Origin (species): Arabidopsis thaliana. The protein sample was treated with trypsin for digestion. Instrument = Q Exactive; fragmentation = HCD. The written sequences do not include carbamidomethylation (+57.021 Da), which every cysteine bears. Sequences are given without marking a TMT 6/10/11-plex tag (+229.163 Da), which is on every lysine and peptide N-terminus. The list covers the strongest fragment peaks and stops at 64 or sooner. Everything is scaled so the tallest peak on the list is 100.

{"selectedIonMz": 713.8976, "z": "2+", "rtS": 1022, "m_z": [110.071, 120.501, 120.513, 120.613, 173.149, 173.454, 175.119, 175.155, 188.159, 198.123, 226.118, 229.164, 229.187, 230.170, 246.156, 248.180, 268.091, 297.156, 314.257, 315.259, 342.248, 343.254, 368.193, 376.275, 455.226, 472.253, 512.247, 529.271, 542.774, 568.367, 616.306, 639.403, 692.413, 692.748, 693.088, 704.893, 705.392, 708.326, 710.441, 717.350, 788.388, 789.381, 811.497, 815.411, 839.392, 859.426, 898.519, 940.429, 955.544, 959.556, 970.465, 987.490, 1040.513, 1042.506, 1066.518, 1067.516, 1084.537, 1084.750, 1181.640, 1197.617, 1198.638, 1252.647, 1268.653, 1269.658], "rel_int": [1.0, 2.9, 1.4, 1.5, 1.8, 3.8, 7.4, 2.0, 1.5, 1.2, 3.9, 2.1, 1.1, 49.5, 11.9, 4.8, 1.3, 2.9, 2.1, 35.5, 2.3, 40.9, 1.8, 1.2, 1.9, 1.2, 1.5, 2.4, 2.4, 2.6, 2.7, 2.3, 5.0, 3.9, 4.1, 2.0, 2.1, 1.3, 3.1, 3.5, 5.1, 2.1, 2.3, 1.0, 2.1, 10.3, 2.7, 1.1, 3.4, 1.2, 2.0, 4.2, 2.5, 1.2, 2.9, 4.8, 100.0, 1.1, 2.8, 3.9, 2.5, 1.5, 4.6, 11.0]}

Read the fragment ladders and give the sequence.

In neutral form, the 2+ precursor at m/z 713.8976 has a mass of 1425.781 Da.

y fragments, read from the C-terminus, starting with one water and one proton (19.018):
y1 175.119: +156.101 = R
y2 246.156: +71.037 = A
y4 472.253: +226.097 = a gap consistent with E + P
y5 529.271: +57.018 = G
y6 616.306: +87.035 = S
y7 717.350: +101.044 = T
y8 788.388: +71.038 = A
y9 859.426: +71.038 = A
y10 987.490: +128.064 = Q
y11 1084.537: +97.047 = P
From the final y ion to the full peptide (MH+): 342.25 = L/I with the terminal +229.16

b fragments, read from the N-terminus, starting with one proton (1.007):
b1 343.254: +342.247 = L/I with the terminal +229.16
b3 568.367: +225.113 = a gap consistent with P + Q
b4 639.403: +71.036 = A
b5 710.441: +71.038 = A
b6 811.497: +101.056 = T
b7 898.519: +87.022 = S
b8 955.544: +57.025 = G
b10 1181.640: +226.096 = a gap consistent with E + P
From the last b ion to the whole peptide (MH+, less water): 227.14 = a gap consistent with A + R, or L/I + N, or Q + V

Reading, N- to C-terminus: LPQAATSG{226.096}AR (unresolved stretches are given as masses). Any L could be I.

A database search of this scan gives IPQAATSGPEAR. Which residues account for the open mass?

226.096 = PE (calculated 226.095)
Its calculated mass is 1425.778 Da, and the precursor gives 1425.781.

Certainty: near certain, 99%
Assigned peaks: {"y1": 175.12, "int PQ-CO": 198.12, "int PQ": 226.12, "whole tag": 230.17, "y2": 246.16, "int PQA": 297.16, "a1": 315.26, "b1": 343.25, "int PQAA": 368.19, "y4-NH3": 455.23, "y4": 472.25, "y5-NH3": 512.25, "y5": 529.27, "y11²⁺": 542.77, "b3": 568.37, "y6": 616.31, "b4": 639.40, "precursor-H2O²⁺": 704.89, "precursor-NH3²⁺": 705.39, "b5": 710.44, "y7": 717.35, "y8": 788.39, "b6": 811.50, "y9": 859.43, "b7": 898.52, "b8": 955.54, "y10-NH3": 970.47, "y10": 987.49, "y11-H2O": 1066.52, "y11-NH3": 1067.52, "y11": 1084.54, "b10": 1181.64}